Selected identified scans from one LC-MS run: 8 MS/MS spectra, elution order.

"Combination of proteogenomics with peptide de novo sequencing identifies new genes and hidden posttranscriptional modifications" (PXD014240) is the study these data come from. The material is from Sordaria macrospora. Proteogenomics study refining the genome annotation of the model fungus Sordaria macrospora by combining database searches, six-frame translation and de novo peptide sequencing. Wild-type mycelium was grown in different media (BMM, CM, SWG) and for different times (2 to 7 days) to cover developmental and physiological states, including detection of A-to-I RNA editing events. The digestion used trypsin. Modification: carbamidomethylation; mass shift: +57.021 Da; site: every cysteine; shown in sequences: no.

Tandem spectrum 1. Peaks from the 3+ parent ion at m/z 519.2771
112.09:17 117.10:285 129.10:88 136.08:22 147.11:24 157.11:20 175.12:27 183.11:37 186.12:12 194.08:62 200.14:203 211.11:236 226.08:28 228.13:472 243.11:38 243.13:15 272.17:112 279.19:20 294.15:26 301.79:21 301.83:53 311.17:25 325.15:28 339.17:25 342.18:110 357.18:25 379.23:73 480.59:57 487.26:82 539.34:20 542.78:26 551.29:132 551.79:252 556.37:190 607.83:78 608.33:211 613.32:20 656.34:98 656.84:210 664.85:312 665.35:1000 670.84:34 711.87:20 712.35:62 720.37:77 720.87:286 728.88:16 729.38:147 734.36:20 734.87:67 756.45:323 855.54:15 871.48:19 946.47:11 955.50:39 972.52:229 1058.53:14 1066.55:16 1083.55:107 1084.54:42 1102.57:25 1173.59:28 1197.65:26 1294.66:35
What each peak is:
imm. R-NH3	112.09
y1-H2O	157.11
y1	175.12
a2	200.14
b2-NH3	211.11
b2	228.13
internal QN	243.11
internal IE	243.13
y2	272.17
b3-NH3	325.15
internal NIE-H2O	339.17
b3	342.18
internal NIE	357.18
y4-NH3	539.34
y9++	551.29
y4	556.37
y10++	607.83
y11-NH3++	656.34
y11++	664.85
y12-NH3++	720.37
y12++	728.88
y6	756.45
y7	871.48
y8-NH3	955.50
y8	972.52
y9-H2O	1083.55
y9-NH3	1084.54
Call: VQNIETDAEKRPR
Confidence in the match: 0.99
Close rivals: none close
Formula: C64H110N22O23 | Mass error: -1.2 ppm

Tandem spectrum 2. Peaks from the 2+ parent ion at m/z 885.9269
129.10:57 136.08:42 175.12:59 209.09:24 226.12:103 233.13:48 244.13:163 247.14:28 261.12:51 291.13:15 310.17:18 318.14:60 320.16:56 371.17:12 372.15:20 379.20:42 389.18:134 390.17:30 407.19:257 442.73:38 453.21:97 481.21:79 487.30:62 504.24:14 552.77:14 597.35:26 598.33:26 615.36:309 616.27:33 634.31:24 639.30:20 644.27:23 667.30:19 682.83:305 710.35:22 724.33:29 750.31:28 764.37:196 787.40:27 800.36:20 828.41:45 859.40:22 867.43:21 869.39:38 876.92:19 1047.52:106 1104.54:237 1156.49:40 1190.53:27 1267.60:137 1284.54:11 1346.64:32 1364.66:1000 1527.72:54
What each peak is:
imm. Y	136.08
y1	175.12
b2-H2O	226.12
internal YP-CO	233.13
b2	244.13
internal YP	261.12
internal PYG	318.14
a3	379.20
b3-H2O	389.18
b3-NH3	390.17
b3	407.19
y8++	442.73
internal YPYG	481.21
y4	487.30
b4	504.24
y10++	552.77
y5-H2O	597.35
y5-NH3	598.33
y5	615.36
y11++	634.31
b5	667.30
y12++	682.83
b6	724.33
y13++	764.37
y7	787.40
y14++	828.41
y8-NH3	867.43
prec-H2O++	876.92
y9	1047.52
y10	1104.54
b10	1156.49
y11	1267.60
b11	1284.54
y12-H2O	1346.64
y12	1364.66
y13	1527.72
Call: DKYPYGYPGDQPSKR
Confidence in the match: 0.99
Close rivals: none close
Formula: C80H115N21O25 | Mass error: +1.1 ppm

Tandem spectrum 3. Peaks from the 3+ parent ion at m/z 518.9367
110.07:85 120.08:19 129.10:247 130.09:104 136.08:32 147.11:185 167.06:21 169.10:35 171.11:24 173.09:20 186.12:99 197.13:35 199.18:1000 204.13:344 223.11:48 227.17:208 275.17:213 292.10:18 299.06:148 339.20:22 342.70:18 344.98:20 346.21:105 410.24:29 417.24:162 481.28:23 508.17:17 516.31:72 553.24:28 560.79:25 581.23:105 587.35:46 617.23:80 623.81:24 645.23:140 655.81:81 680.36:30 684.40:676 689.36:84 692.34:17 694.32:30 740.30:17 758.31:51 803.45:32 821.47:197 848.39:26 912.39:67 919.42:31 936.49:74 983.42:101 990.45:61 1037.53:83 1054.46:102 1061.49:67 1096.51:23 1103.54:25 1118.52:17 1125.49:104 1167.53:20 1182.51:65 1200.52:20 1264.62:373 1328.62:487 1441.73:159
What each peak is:
imm. H	110.07
y1-H2O	129.10
y1-NH3	130.09
y1	147.11
internal PA	169.10
internal LG	171.11
y2-H2O	186.12
a2	199.18
y2	204.13
b2	227.17
y3	275.17
internal GSM[+15.9949]	292.10
internal PAVA	339.20
y8++	342.70
y4	346.21
internal PAVAA	410.24
y5	417.24
internal PAVAAA	481.28
y6	516.31
y7	587.35
y14-H2O++	655.81
y8	684.40
y9	821.47
y10	936.49
y11	1037.53
y14-CH4SO	1264.62
y14	1328.62
Call: ILGSM[+15.9949]TDHPAVAAAGK
Confidence in the match: 0.99
Close rivals: none close
Formula: C66H111N19O22S | Mass error: +0.7 ppm

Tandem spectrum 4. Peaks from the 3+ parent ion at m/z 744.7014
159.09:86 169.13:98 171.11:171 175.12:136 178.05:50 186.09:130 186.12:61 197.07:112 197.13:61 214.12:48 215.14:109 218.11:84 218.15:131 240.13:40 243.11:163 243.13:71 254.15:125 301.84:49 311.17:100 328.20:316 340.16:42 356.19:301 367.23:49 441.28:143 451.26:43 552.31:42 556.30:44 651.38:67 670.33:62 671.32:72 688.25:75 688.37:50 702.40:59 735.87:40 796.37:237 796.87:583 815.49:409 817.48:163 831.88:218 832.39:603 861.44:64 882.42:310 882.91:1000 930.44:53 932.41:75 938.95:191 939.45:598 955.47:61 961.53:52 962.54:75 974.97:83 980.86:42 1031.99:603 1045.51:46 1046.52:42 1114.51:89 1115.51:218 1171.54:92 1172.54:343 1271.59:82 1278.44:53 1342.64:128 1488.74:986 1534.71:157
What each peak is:
b2	171.11
y1	175.12
a5	328.20
b5	356.19
b6-H2O	451.26
b7-H2O	552.31
y5	688.37
y15++	796.37
y16++	831.88
y17++	882.42
y18-NH3++	930.44
y18++	938.95
y14	1534.71
Call: GIGGALTAGGTNASGETEEEVRR
Confidence in the match: 0.90
Close rivals: none close
Formula: C89H150N30O37 | Mass error: +2.0 ppm

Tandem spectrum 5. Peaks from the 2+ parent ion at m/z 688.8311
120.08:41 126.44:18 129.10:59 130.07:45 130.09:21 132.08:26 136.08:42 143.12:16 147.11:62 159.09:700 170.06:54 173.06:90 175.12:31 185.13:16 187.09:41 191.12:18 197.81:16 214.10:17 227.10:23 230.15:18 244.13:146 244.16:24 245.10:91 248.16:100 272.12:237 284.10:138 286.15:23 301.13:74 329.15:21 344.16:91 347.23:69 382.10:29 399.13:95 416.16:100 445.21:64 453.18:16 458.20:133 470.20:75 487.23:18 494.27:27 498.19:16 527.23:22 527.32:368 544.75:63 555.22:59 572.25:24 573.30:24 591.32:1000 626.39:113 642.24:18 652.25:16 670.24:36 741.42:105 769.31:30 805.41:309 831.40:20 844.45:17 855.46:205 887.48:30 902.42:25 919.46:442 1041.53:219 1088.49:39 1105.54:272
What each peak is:
y1-H2O	129.10
y1-NH3	130.09
y1	147.11
imm. W	159.09
b2	173.06
y2-H2O	230.15
a3	244.13
internal PM[+15.9949]	245.10
y2	248.16
b3	272.12
internal VW	286.15
internal WN	301.13
internal NDV	329.15
internal VPM[+15.9949]	344.16
y3	347.23
internal WND	416.16
internal PM[+15.9949]VT	445.21
b4	458.20
y4	494.27
y5-CH4SO	527.32
y9-NH3++	544.75
b5-NH3	555.22
b5	572.25
y5	591.32
y6-CH4SO	626.39
b6-NH3	670.24
b7-NH3	769.31
y7	805.41
y8-CH4SO	855.46
y8	919.46
y9-CH4SO	1041.53
y9	1105.54
Call: DGVWNDVPM[+15.9949]VTK
Confidence in the match: 0.99
Close rivals: none close
Formula: C60H93N15O20S | Mass error: +2.5 ppm

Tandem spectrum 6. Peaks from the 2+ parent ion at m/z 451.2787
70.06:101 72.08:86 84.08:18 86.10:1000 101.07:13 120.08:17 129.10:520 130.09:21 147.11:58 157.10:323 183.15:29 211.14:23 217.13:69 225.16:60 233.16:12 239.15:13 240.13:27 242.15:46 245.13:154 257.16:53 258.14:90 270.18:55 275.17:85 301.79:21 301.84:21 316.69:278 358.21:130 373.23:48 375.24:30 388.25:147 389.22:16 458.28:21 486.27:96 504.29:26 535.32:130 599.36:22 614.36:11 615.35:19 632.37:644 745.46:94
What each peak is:
imm. P	70.06
imm. V	72.08
imm. K-NH3	84.08
imm. L/I	86.10
imm. Q	101.07
imm. F	120.08
a2	129.10
y1-NH3	130.09
y1	147.11
b2	157.10
internal LP-CO	183.15
internal LP	211.14
internal PF-CO	217.13
internal LQ	242.15
internal PF	245.13
y2-H2O	257.16
y2-NH3	258.14
b3	270.18
y2	275.17
y5++	316.69
internal LPF	358.21
y6++	373.23
y3	388.25
internal FLQ	389.22
internal PFLQ	486.27
y4	535.32
y5-NH3	615.35
y5	632.37
y6	745.46
Call: GVLPFLQK
Confidence in the match: 0.99
Close rivals: none close
Formula: C44H72N10O10 | Mass error: -0.5 ppm

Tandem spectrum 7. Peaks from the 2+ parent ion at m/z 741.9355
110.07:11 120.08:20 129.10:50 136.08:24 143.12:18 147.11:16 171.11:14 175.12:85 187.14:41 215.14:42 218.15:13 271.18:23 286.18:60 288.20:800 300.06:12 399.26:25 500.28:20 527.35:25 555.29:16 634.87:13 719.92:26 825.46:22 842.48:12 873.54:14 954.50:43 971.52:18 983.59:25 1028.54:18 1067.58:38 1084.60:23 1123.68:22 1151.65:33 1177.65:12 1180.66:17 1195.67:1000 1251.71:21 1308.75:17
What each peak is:
y1	175.12
a2	187.14
b2	215.14
y2-NH3	271.18
b3	286.18
y2	288.20
b4	399.26
y4	500.28
y11++	634.87
y7-NH3	825.46
y7	842.48
y8-NH3	954.50
y8	971.52
b9	983.59
y9-NH3	1067.58
y9	1084.60
b11-H2O	1177.65
y10-NH3	1180.66
b11	1195.67
y11-NH3	1251.71
b12	1308.75
Call: TLALLESVRPDIR
Confidence in the match: 0.99
Close rivals: none close
Formula: C65H115N19O20 | Mass error: -0.1 ppm

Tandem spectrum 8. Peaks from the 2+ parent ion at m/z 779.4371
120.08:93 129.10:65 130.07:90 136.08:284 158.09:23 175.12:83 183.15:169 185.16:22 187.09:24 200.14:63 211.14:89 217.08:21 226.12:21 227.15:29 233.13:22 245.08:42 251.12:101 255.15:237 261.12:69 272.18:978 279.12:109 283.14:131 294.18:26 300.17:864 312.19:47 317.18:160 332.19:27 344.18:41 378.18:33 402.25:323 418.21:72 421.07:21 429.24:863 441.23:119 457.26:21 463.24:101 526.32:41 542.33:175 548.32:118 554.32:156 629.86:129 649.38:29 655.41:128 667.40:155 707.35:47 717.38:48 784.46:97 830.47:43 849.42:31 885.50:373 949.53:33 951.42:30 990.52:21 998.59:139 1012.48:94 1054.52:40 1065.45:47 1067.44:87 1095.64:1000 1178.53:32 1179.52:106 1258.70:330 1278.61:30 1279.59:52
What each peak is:
y1-H2O	129.10
imm. Y	136.08
internal PI-CO	183.15
internal PI	211.14
internal YP-CO	233.13
internal YP	261.12
a2	272.18
internal PGQ	283.14
internal PIT-H2O	294.18
b2	300.17
internal PIT	312.19
y3	332.19
internal ITE	344.18
y4	429.24
internal PITE	441.23
internal ITEI	457.26
b3	463.24
y5	542.33
y10++	548.32
internal PITEI	554.32
y11++	629.86
y6	655.41
internal PITEIL	667.40
y7	784.46
y8	885.50
y9	998.59
y10	1095.64
y11	1258.70
Call: WLYPITEILPGQK
Confidence in the match: 0.99
Close rivals: none close
Formula: C76H116N16O19 | Mass error: -0.4 ppm